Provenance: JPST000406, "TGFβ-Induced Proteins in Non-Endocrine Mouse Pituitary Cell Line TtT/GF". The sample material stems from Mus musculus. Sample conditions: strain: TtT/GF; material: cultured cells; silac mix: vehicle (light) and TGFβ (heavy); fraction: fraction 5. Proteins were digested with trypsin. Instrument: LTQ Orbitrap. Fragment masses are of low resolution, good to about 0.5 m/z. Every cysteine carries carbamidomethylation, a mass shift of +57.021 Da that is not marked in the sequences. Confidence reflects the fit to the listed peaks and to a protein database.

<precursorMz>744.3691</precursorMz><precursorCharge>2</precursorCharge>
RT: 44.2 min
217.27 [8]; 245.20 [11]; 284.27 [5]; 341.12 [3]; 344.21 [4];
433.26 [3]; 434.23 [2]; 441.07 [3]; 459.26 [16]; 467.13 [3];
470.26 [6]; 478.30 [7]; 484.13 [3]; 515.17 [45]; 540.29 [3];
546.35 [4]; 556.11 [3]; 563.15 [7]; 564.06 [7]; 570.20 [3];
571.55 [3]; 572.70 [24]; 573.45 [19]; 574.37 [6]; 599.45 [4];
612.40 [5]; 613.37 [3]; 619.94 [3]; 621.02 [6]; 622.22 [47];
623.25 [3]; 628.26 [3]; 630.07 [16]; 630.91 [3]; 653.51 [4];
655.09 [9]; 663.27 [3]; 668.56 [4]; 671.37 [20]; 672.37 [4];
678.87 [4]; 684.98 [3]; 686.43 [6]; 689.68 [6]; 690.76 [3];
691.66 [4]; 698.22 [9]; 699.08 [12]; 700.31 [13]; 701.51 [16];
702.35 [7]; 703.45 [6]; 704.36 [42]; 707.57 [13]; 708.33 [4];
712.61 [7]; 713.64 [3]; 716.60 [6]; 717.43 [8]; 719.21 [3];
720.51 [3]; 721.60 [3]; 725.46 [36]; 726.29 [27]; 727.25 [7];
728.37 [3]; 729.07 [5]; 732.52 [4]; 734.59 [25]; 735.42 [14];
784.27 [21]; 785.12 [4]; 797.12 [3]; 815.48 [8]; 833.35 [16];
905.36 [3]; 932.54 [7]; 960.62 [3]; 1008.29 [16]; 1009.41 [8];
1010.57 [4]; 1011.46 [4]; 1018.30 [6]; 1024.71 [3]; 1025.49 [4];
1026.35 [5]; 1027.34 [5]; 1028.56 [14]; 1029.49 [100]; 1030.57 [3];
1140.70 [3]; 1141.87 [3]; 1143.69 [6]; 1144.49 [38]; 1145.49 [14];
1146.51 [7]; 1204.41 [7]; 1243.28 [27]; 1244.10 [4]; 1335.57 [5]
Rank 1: MIVDPVEPHGEMK[Label:13C(6)]
Confidence in the match: 99%
Theoretical neutral mass: 1486.7256 Da; Matched intensity: 41%; Bonds covered: 9 of 12; Protein match: Transcription intermediary factor 1-beta (Trim28, Q62318)
Fragment matches: y2 (284.27), y4 (470.26), y6 (704.36), y7 (833.35), y9 (1029.49), y9²⁺ (515.17), y10 (1144.49), y10²⁺ (572.70), y11²⁺ (622.22), y12²⁺ (678.87), b2 (245.20), b3 (344.21), b4 (459.26), b7 (784.27), b12 (1335.57), b7 isotope (785.12), y9 isotope (1030.57), y10 isotope (1145.49)